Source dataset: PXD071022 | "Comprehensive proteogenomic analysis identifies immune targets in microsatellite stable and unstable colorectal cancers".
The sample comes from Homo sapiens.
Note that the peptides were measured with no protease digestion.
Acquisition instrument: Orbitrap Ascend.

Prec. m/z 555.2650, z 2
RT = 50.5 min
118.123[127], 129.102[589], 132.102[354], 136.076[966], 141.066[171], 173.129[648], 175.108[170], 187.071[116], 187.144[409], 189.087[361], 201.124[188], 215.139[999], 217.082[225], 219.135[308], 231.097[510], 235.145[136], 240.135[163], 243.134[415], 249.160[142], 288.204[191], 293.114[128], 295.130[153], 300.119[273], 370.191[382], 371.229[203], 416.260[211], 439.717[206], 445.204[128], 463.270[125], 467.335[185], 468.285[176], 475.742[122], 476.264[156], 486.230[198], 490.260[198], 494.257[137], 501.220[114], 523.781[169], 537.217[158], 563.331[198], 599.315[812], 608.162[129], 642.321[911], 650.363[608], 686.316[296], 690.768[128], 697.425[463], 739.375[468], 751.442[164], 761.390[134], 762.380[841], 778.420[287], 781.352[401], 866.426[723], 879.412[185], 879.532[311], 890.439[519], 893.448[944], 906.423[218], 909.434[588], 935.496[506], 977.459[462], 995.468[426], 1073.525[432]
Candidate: SEDQSFQRL, probability 99%
Modified residues: none; Calculated mass: 1108.5149 Da; Backbone bonds with an ion: 7 of 8; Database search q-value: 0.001; Taxon: Homo sapiens; Residues whose order the peaks leave open: S1-E2
Annotation:
y1	132.102
y2	288.204
y3	416.260
y4	563.331
y5	650.363
y6	778.420
y7	893.448
b2	217.082
y6-NH3	761.390
a2	189.087
Likely interfering peptide: RLQEDPPVGV, charge 2, m/z 555.30; its peaks: y2 175.108, y4 371.229, y5 468.285, b5 642.321, b6 739.375, b8 935.496